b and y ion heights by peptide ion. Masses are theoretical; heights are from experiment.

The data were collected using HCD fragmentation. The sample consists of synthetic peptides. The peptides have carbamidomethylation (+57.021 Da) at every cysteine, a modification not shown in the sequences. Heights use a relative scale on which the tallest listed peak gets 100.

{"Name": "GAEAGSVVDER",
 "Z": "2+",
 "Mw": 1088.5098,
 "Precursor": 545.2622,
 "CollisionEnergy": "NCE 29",
 "peaks": [[961.4585, 9, "y9"], [832.4159, 58, "y8"], [761.3788, 100, "y7"], [704.3574, 27, "y6"], [617.3253, 25, "y5"], [572.2675, 1, "b7"], [518.2569, 38, "y4"], [481.2329, 2, "y9(2+)"], [473.1991, 2, "b6"], [419.1885, 18, "y3"], [386.1670, 4, "b5"], [329.1456, 11, "b4"], [304.1616, 38, "y2"], [258.1085, 41, "b3"], [175.1190, 6, "y1"], [129.0659, 43, "b2"]]}

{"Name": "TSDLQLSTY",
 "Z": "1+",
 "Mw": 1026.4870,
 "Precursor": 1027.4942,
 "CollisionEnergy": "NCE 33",
 "peaks": [[658.3406, 29, "b6"], [545.2566, 46, "b5"], [417.1980, 47, "b4"], [304.1139, 100, "b3"], [283.1288, 9, "y2"], [189.0870, 11, "b2"]]}

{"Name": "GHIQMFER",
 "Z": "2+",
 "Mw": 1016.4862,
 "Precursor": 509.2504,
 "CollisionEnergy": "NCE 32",
 "peaks": [[823.4131, 82, "y6"], [710.3290, 58, "y5"], [582.2704, 17, "y4"], [567.2708, 2, "b5"], [480.7396, 10, "y7(2+)"], [451.2299, 5, "y3"], [436.2303, 4, "b4"], [308.1717, 19, "b3"], [304.1616, 1, "y2"], [195.0876, 100, "b2"], [175.1190, 13, "y1"]]}

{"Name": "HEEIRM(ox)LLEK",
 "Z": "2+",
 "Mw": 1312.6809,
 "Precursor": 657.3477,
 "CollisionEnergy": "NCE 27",
 "peaks": [[1176.6293, 17, "y9"], [1167.5826, 20, "b9"], [1047.5867, 33, "y8"], [1038.5400, 29, "b8"], [925.4560, 9, "b7"], [918.5441, 11, "y7"], [805.4600, 7, "y6"], [665.3365, 7, "b5"], [588.8183, 23, "y9(2+)"], [584.2950, 100, "b9(2+)"], [524.2970, 5, "y8(2+)"], [519.7737, 30, "b8(2+)"], [509.2354, 7, "b4"], [502.3235, 3, "y4"], [463.2317, 12, "b7(2+)"], [396.1514, 10, "b3"], [389.2395, 10, "y3"], [276.1554, 24, "y2"], [267.1088, 45, "b2"], [147.1128, 26, "y1"]]}